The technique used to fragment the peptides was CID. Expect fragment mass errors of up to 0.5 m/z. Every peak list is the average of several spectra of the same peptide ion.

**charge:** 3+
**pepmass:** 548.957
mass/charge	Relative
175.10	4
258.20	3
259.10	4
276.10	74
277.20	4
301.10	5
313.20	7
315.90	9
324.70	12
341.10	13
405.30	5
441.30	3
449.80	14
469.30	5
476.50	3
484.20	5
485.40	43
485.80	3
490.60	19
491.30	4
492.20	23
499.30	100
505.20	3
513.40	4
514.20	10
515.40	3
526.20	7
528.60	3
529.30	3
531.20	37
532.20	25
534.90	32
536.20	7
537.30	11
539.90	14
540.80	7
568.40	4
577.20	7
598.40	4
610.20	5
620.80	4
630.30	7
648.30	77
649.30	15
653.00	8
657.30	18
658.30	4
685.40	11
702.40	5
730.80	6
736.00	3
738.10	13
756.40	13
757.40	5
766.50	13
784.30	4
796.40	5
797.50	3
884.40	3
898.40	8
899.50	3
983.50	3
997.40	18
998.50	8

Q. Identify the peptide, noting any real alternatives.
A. IGAVKEGENVVGSETR
Certainty: 99%

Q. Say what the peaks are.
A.
ion	m/z
y1	175.10
y2	276.10
y3	405.30
y4	492.20
y6	648.30
y6++	324.70
y12++	653.00
y13++	702.40
y14++	738.10
y15++	766.50
b4	341.10
b5	469.30
b6	598.40
b8	784.30
b9	898.40
b9++	449.80
b10	997.40
b10++	499.30
b13++	620.80
b14++	685.40
b15++	736.00
y2-H2O	258.20
y2-NH3	259.10
y5-H2O	531.20
y6-H2O	630.30
b11-H2O++	539.90
a4	313.20
a8	756.40
y6 isotope	649.30
b9 isotope	899.50
b10 isotope	998.50

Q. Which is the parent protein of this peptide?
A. Protein RecA (recA, P0A7G6), residues 229 to 244.

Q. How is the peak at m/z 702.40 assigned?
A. The annotation at m/z 702.40 is y13++, which stands for the last 13 residues (VKEGENVVGSETR), charge 2+.

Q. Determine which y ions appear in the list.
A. y1, y2, y3, y4, y6, y12, y13, y14 and y15.

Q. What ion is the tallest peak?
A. m/z 499.30, ion b10++, the first 10 residues (IGAVKEGENV), charge 2+.